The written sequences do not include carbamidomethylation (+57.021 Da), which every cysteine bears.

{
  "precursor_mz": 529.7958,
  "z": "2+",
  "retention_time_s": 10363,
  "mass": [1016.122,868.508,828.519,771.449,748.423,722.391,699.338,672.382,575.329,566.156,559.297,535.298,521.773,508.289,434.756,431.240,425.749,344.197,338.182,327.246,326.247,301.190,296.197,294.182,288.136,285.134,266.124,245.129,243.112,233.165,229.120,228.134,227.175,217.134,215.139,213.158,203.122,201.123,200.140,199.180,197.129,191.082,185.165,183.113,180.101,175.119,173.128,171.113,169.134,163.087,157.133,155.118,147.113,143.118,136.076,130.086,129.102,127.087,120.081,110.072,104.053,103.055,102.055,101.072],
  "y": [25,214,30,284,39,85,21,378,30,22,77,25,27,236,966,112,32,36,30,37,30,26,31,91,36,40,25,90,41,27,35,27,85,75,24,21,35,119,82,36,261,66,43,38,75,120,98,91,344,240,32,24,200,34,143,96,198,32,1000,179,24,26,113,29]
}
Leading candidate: [+43.0058]-FPVIQHFK 99%
PTMs: carbamylation on the N-terminus | Elemental formula: C52H75N13O11 | Theoretical neutral mass: 1057.5709 Da | Error: +5.8 ppm | Matched intensity: 69% | Backbone bonds with an ion: 7 of 7 | Protein match: Serine/threonine-protein phosphatase 2A activator (PTPA, Q15257) | Organism: Homo sapiens | Observed mass: 1057.577 Da | Stretches of unproven order: none
Matched peaks: y1 = 147.113 | y2 = 294.182 | y3 = 431.240 | y4 = 559.297 | y5 = 672.382 | y6 = 771.449 | y7 = 868.508 | y7(2+) = 434.756 | b1 = 191.082 | b2 = 288.136 | y1-H2O = 129.102 | y1-NH3 = 130.086 | a1 = 163.087 | internal-PV-CO = 169.134 | internal-VI-CO = 185.165 | internal-PV = 197.129 | internal-VI = 213.158 | internal-QH = 266.124 | internal-HF = 285.134 | internal-PVIQH = 575.329 | Q immonium = 101.072 | H immonium = 110.072 | F immonium = 120.081

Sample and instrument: Material from Homo sapiens was analysed. The sample: material: cell line; strain: TOV112DR. The peptides come from proteins digested with trypsin. The data were collected using HCD fragmentation.